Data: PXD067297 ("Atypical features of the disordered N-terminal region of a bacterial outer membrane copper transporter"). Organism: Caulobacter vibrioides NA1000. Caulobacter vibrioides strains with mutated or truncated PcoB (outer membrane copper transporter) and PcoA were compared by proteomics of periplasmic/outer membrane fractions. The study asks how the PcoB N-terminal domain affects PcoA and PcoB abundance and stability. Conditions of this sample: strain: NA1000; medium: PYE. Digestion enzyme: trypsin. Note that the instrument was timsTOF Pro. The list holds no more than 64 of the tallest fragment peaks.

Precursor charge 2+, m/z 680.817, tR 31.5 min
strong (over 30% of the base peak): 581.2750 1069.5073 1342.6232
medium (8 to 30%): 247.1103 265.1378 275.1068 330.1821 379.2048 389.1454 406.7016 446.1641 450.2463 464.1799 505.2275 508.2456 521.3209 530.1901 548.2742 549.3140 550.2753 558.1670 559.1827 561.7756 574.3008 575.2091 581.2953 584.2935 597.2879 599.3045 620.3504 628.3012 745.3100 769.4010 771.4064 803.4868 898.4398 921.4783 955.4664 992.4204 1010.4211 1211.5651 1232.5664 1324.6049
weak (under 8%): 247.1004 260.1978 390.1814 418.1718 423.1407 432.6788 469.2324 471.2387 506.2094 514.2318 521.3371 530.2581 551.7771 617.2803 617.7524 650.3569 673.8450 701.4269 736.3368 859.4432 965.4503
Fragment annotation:
275.1068,b2-NH3
379.2048,internal IQH
389.1454,b3-NH3
446.1641,b4-NH3
450.2463,internal QHLA
464.1799,internal YNGE
469.2324,y9-H2O++
471.2387,y4
505.2275,b9-H2O++
514.2318,b9++
561.7756,b10-H2O++
575.2091,b5-NH3
597.2879,b11-H2O++
599.3045,y5
745.3100,b7-NH3
769.4010,y7
898.4398,y8
955.4664,y9
1010.4211,b9-NH3
1069.5073,y10
1211.5651,b11
1232.5664,y11
Sequence: QYNGEGIQHLAM (confidence 99%)
PTMs: none; Calculated monoisotopic mass: 1359.6241 Da; Share of listed intensity explained: 39%; Cleavages seen: 9 of 11; Organism: Caulobacter vibrioides; Neutral mass: 1359.619 Da; Order taken from the database: G6-I7, L10-A11